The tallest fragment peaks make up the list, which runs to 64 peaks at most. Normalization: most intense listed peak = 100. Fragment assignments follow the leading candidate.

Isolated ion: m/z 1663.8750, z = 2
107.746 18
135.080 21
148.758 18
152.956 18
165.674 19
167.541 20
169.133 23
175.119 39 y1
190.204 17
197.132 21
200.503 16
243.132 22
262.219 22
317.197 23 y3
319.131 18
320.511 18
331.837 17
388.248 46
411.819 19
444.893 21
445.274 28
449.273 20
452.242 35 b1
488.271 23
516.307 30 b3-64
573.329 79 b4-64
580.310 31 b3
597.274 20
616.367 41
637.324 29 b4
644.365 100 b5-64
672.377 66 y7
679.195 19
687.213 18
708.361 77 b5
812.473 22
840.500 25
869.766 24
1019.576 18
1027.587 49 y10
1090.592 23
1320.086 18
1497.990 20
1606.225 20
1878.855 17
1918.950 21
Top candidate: [iTRAQ8plex]-M[Oxidation]GAGAPVYLAAVLEYLC[Carbamidomethyl]AEILELAGNAAR
Confidence: very likely
PTMs: an iTRAQ 8-plex tag on the N-terminus, oxidation on M1 and carbamidomethylation on C17
Calculated mass: 3325.7357 Da
Precursor mass error: -0.1 ppm
Intensity explained: 43%
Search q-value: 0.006
Precursor neutral mass: 3325.735 Da

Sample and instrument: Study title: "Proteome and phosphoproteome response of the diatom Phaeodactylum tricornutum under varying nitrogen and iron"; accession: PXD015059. Source organism: Phaeodactylum tricornutum. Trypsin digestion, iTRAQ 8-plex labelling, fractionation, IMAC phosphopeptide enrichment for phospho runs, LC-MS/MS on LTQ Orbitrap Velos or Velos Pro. Enzymatic digestion was performed using trypsin. Tandem mass spectra were obtained on LTQ Orbitrap Velos.